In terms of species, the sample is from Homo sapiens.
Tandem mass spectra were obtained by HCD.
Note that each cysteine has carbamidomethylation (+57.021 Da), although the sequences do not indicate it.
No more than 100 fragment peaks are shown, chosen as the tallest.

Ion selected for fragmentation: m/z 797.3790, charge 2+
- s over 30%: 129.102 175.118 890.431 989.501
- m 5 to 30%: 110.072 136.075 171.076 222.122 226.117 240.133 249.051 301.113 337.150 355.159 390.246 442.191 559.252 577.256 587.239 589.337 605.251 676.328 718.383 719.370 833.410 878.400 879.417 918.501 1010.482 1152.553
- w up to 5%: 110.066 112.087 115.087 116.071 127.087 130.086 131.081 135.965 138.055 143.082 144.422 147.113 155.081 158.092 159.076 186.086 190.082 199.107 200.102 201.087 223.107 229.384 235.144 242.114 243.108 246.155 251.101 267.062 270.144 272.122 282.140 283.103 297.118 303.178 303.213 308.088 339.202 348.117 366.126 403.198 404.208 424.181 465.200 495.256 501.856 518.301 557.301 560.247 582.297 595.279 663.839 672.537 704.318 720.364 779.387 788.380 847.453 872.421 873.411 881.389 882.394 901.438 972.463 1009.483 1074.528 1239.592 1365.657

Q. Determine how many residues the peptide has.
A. Residue count: 14.

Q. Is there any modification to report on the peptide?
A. Yes, it has cyclisation to pyroglutamate on the N-terminus.

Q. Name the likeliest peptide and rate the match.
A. (pyro)-QKDSYVGDEAQSKR
Confidence: secure

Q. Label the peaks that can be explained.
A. 890.431 -> y8; 989.501 -> y9; 175.118 -> y1; 718.383 -> y6; 240.133 -> b2; 355.159 -> b3; 577.256 -> a5; 589.337 -> y5; 337.150 -> b3-H2O; 676.328 -> a6; 833.410 -> y7; 1152.553 -> y10; 442.191 -> b4; 605.251 -> b5; 136.075 -> immonium Y; 587.239 -> b5-H2O; 222.122 -> b2-H2O; 390.246 -> y3; 424.181 -> b4-H2O; 788.380 -> precursor-H2O++; 518.301 -> y4; 251.101 -> int. SY; 873.411 -> y8-NH3; 272.122 -> int. VGD; 872.421 -> y8-H2O; 348.117 -> int. DSY-H2O; 704.318 -> b6; 1239.592 -> y11; 158.092 -> y1-NH3; 972.463 -> y9-NH3; 223.107 -> b2-NH3; 366.126 -> int. DSY; 495.256 -> y9++; 201.087 -> int. EA; 303.213 -> y2; 200.102 -> int. AQ; 112.087 -> immonium R-NH3